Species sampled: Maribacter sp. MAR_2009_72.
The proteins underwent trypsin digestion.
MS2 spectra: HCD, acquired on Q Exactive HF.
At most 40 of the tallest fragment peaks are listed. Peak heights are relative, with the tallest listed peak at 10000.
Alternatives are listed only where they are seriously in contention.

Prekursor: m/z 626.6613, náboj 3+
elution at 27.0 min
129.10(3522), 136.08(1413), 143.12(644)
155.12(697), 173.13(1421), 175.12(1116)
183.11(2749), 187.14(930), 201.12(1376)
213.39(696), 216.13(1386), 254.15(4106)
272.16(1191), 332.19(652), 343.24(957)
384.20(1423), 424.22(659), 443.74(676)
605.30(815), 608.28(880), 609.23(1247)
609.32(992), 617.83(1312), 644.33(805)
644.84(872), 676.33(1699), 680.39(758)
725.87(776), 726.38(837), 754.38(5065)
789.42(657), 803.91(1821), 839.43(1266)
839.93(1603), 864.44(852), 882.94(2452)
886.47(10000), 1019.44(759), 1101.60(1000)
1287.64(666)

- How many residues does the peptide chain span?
  Residues: 18.

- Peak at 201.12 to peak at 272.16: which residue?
  For a gap of 71.04, the match is alanine (A), with residue mass 71.04.

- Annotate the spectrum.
  175.12 y1 +R, 605.30 y5, 676.33 y6 +A, 789.42 y7 +I, 886.47 y8 +P, 443.74 y8^2, 1101.60 y10 +SK, 644.33 y12^2 +GE, 725.87 y13^2 +Y, 754.38 y14^2 +G, 803.91 y15^2 +V, 839.43 y16^2 +A, 882.94 y17^2 +S, 201.12 b2 +LS, 272.16 b3 +A, 183.11 b2-H2O, 254.15 b3-H2O, 173.13 a2, 216.13 int. SK, 136.08 Y immonium, 644.84 y12^2 13C, 726.38 y13^2 13C, 839.93 y16^2 13C

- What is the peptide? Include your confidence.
  LSAVGYGESKPIATNNTR (secure, 99%)

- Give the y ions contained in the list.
  y1, y5, y6, y7, y8, y10, y12, y13, y14, y15, y16 and y17.